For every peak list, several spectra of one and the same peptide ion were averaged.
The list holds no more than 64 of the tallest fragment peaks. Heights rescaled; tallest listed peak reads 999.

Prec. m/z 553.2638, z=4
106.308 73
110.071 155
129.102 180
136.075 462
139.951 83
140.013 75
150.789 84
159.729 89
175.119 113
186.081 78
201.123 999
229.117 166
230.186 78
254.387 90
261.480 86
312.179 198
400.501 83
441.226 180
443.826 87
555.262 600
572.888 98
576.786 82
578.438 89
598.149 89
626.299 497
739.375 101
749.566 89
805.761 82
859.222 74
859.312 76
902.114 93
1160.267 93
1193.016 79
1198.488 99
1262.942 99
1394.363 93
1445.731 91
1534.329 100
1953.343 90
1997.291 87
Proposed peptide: DLYGHGRDNSAGLDLANEHR, fairly high
Modified residues: none
Formula: C91H140N32O33
Bond coverage: 7 of 19
From protein: Bifunctional protein PutA (putA, P09546)
Order taken from the database: D1-L2, Y3-D14
Peak identities:
| m/z | ion |
|---|---|
| 175.119 | y1 |
| 312.179 | y2 |
| 441.226 | y3 |
| 555.262 | y4 |
| 626.299 | y5 |
| 739.375 | y6 |
| 229.117 | b2 |
| 201.123 | a2 |
| 110.071 | immonium H |
| 136.075 | immonium Y |

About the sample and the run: Organism of origin: Escherichia coli. Fragmentation: HCD.